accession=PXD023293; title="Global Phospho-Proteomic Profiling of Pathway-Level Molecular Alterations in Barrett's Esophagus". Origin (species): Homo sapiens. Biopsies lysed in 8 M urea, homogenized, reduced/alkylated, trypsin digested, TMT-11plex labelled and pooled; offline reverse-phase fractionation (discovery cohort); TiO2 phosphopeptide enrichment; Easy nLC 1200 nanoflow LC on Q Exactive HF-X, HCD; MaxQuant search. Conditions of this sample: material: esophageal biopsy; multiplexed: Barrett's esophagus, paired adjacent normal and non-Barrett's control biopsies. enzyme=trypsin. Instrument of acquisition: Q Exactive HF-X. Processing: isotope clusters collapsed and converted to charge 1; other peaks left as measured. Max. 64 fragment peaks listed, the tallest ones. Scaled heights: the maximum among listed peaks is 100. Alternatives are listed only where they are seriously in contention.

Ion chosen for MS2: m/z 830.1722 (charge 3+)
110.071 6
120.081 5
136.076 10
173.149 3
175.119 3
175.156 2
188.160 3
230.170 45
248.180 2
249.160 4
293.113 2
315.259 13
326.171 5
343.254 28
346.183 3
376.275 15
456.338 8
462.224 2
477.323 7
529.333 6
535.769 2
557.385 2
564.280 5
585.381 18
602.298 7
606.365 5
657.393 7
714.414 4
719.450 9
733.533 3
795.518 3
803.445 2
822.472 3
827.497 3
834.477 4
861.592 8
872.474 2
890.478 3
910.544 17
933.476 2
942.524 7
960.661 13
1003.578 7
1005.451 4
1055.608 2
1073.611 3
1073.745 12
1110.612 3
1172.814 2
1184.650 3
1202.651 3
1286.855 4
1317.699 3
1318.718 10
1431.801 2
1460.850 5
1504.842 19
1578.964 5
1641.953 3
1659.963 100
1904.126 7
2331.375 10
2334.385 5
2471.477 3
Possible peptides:
1) [+229.1629]-LIEPLDYENVIVQK[+229.1629]K[+229.1629] [0.99]
Intensity explained: 44% | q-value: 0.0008 | Organism: Homo sapiens | Neutral mass: 2487.495 Da
Peak identities: [(136.076, "immonium Y"), (230.170, "whole tag"), (315.259, "a1"), (326.171, "internal PLD"), (343.254, "b1"), (376.275, "y1"), (456.338, "b2"), (557.385, "a3"), (585.381, "b3"), (733.533, "y2"), (795.518, "b5"), (861.592, "y3"), (910.544, "b6"), (960.661, "y4"), (1073.611, "b7"), (1073.745, "y5"), (1172.814, "y6"), (1184.650, "b8-H2O"), (1202.651, "b8"), (1286.855, "y7"), (1578.964, "y9"), (1904.126, "y12")]